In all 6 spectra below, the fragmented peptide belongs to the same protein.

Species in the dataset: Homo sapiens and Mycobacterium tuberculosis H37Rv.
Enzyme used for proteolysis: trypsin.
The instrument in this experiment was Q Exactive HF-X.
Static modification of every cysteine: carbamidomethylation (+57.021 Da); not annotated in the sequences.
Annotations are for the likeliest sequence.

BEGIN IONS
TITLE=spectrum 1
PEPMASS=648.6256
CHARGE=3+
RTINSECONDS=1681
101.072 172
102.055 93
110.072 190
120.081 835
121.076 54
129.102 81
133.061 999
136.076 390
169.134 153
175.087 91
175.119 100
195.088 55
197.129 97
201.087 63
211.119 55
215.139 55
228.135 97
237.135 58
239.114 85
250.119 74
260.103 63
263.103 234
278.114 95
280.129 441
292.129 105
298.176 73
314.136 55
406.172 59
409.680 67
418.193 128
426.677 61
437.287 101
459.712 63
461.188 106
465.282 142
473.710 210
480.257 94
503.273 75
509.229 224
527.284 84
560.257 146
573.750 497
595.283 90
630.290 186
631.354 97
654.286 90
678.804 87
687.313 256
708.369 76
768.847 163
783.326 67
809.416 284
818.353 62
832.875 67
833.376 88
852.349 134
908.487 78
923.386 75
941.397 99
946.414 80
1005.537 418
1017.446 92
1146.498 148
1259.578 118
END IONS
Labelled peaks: 133.061 (y1); 280.129 (y2); 195.088 (b2); 461.188 (b4); 560.257 (b5); 818.353 (b9); 409.680 (b9 2+); 946.414 (b10); 473.710 (b10 2+); 1017.446 (b11); 509.229 (b11 2+); 1146.498 (b12); 573.750 (b12 2+); 1259.578 (b13); 630.290 (b13 2+); 687.313 (b14 2+); 768.847 (b15 2+); 832.875 (b16 2+); 263.103 (y2-NH3); 314.136 (b3-H2O); 678.804 (b14-NH3 2+); 201.087 (AE internal); 228.135 (IN internal); 250.119 (NY-CO internal); 278.114 (NY internal); 292.129 (YQ internal); 406.172 (NYQ internal); 101.072 (immonium Q); 102.055 (immonium E); 110.072 (immonium H); 120.081 (immonium F); 136.076 (immonium Y); 833.376 (b16 2+ isotope)
Rank 1: GHHEVGSGGQAEINYQFN, firm

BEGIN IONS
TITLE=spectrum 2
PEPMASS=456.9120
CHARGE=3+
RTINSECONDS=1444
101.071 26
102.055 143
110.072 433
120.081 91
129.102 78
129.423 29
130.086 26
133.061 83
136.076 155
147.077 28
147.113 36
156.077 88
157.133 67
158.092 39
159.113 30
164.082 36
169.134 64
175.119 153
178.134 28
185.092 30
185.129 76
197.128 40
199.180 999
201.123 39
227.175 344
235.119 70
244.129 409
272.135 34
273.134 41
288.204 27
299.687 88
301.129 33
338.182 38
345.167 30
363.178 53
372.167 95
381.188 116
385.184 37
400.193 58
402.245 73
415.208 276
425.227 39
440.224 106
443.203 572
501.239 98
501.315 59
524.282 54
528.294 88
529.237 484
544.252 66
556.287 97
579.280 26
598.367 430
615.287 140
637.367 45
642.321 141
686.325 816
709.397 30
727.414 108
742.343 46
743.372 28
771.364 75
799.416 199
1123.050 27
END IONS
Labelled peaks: 175.119 (y1); 288.204 (y2); 402.245 (y3); 501.315 (y4); 598.367 (y5); 299.687 (y5 2+); 727.414 (y6); 400.193 (b3); 529.237 (b4); 642.321 (b5); 771.364 (b6); 158.092 (y1-NH3); 709.397 (y6-H2O); 501.239 (a4); 743.372 (a6); 102.055 (immonium E)
Rank 1: RENEIEPVNIR, firm

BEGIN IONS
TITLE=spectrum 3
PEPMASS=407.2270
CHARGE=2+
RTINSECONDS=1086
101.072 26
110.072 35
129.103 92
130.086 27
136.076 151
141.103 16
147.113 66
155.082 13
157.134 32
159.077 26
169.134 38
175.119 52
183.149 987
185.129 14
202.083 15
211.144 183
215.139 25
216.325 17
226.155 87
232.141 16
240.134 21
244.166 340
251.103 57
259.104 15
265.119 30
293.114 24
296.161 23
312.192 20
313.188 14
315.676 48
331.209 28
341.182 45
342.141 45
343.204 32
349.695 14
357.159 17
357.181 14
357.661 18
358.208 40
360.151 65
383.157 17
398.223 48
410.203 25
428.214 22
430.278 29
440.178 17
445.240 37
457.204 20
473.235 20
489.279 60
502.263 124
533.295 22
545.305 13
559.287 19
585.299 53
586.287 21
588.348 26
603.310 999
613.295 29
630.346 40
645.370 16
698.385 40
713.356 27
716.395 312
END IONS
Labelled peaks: 147.113 (y1); 244.166 (y2); 358.208 (y3); 445.240 (y4); 502.263 (y5); 603.310 (y6); 716.395 (y7); 211.144 (b2); 312.192 (b3); 129.103 (y1-H2O); 130.086 (y1-NH3); 226.155 (y2-H2O); 341.182 (y3-NH3); 428.214 (y4-NH3); 585.299 (y6-H2O); 586.287 (y6-NH3); 698.385 (y7-H2O); 349.695 (y7-H2O 2+); 183.149 (a2); 398.223 (p-H2O 2+); 159.077 (TG internal); 202.083 (SN internal); 215.139 (IT internal); 259.104 (GSN internal); 360.151 (TGSN internal)
Rank 1: PITGSNPK, firm

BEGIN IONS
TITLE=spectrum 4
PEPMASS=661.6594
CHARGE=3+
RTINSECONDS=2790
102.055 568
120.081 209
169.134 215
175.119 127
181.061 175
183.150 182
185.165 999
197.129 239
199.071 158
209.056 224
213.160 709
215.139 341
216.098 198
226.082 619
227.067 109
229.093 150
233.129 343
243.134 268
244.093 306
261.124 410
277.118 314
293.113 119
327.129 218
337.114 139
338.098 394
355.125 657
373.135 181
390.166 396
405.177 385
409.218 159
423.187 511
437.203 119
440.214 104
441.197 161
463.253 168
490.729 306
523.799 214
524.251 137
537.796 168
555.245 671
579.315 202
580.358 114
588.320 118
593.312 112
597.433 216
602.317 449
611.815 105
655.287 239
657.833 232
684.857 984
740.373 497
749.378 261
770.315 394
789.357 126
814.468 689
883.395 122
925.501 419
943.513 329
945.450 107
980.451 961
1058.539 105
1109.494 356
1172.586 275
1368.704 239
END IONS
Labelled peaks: 555.245 (y4); 789.357 (y6); 945.450 (y7); 1058.539 (y8); 1172.586 (y9); 1368.704 (y11); 684.857 (y11 2+); 749.378 (y12 2+); 244.093 (b2); 373.135 (b3); 277.118 (y2-H2O); 740.373 (y12-H2O 2+); 226.082 (b2-H2O); 227.067 (b2-NH3); 355.125 (b3-H2O); 102.055 (a1); 216.098 (a2); 390.166 (PYE internal); 440.214 (EPVN internal); 580.358 (PVNIR internal); 120.081 (immonium F)
Rank 1: ENEIEPVNIRPHPYEF, firm

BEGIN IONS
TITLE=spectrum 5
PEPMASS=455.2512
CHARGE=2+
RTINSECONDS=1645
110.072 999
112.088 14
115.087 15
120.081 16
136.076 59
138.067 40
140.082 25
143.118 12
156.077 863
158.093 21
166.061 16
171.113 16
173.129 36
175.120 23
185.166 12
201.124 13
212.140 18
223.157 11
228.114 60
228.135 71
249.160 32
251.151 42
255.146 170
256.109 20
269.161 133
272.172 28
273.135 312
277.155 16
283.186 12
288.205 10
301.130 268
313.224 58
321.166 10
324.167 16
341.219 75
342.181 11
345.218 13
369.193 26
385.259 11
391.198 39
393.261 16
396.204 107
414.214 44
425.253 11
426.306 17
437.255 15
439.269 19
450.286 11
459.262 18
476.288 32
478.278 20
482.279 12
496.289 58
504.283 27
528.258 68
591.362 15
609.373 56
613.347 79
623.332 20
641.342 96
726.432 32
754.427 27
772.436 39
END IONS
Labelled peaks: 156.077 (y1); 269.161 (y2); 439.269 (y4); 496.289 (y5); 609.373 (y6); 772.436 (y7); 301.130 (b2); 414.214 (b3); 528.258 (b5); 641.342 (b6); 754.427 (b7); 138.067 (y1-H2O); 251.151 (y2-H2O); 396.204 (b3-H2O); 623.332 (b6-H2O); 273.135 (a2); 613.347 (a6); 726.432 (a7); 143.118 (IG-CO internal); 171.113 (IG internal); 228.135 (IGG internal); 249.160 (YI-CO internal); 277.155 (YI internal); 341.219 (IGGL internal); 391.198 (YIGG internal); 110.072 (immonium H); 136.076 (immonium Y)
Rank 1: HYIGGLLH, firm

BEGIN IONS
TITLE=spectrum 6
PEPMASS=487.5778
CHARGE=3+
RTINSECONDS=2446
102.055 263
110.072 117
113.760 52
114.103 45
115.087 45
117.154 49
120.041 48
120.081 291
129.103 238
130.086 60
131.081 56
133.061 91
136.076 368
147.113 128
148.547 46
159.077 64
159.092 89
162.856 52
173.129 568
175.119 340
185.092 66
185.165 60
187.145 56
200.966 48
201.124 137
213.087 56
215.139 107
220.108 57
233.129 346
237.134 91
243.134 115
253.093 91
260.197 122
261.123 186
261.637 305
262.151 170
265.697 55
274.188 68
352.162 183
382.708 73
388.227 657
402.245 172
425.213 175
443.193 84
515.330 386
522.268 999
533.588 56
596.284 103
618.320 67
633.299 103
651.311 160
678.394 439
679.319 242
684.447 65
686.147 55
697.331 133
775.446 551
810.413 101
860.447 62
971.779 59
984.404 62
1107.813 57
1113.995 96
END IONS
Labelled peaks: 175.119 (y1); 262.151 (y2); 425.213 (y3); 522.268 (y4); 261.637 (y4 2+); 651.311 (y5); 237.134 (b2); 352.162 (b3); 596.284 (b5); 697.331 (b6); 810.413 (b7); 633.299 (y5-H2O); 679.319 (b6-H2O); 102.055 (immonium E); 110.072 (immonium H); 120.081 (immonium F); 136.076 (immonium Y)
Rank 1: VHDPFTLEPYSR, firm

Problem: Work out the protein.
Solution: Glutamine synthetase (glnA1, P9WN39, Mycobacterium tuberculosis).

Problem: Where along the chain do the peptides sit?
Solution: VHDPFTLEPYSR (95-106), GHHEVGSGGQAEINYQFN (216-233), HYIGGLLH (304-311), PITGSNPK (354-361), RENEIEPVNIR (456-466), ENEIEPVNIRPHPYEF (457-472).

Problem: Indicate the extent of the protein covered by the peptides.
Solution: 63 of the 478 residues, or 13%.